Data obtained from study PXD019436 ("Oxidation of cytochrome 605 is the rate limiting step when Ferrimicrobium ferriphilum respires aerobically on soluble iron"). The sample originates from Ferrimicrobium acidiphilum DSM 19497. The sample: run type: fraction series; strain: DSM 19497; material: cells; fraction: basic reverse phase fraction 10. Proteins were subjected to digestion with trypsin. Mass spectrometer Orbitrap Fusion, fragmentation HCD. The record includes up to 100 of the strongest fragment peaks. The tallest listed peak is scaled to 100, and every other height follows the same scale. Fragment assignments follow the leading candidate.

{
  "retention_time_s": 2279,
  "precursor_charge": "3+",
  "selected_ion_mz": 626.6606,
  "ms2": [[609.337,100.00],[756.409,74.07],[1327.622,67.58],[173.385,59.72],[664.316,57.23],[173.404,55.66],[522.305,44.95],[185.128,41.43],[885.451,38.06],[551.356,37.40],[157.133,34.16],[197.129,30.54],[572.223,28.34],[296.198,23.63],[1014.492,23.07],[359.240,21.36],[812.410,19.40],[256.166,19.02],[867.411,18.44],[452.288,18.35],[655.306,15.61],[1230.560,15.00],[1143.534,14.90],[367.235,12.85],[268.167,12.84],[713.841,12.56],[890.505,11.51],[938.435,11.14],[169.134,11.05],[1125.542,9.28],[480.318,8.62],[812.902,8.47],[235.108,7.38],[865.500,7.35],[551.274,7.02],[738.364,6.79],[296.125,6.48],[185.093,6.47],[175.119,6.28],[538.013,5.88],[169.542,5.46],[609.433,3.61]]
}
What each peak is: 157.133: a2; 169.134: int PV-CO; 175.119: y1; 185.093: int PS; 185.128: b2; 197.129: int PV; 235.108: int FS; 256.166: b3; 268.167: int APV; 296.198: int PVV; 359.240: y3; 367.235: int APVV; 452.288: b5; 522.305: y4; 551.356: b6; 572.223: int PSEEE; 609.337: y5; 655.306: y11-H2O^2; 664.316: y11^2; 713.841: y12^2; 756.409: y6; 885.451: y7; 1014.492: y8; 1143.534: y9; 1230.560: y10; 1327.622: y11
Best hit: ALAPVVPSEEEFSYALR - secure, 99%
Error: +1.5 ppm | Matched intensity: 76% | Backbone bonds with an ion: 13 of 16 | Source protein: Polyribonucleotide nucleotidyltransferase (pnp, A0A0D8FYI0) | Taxon: Ferrimicrobium acidiphilum | Precursor neutral mass: 1876.960 Da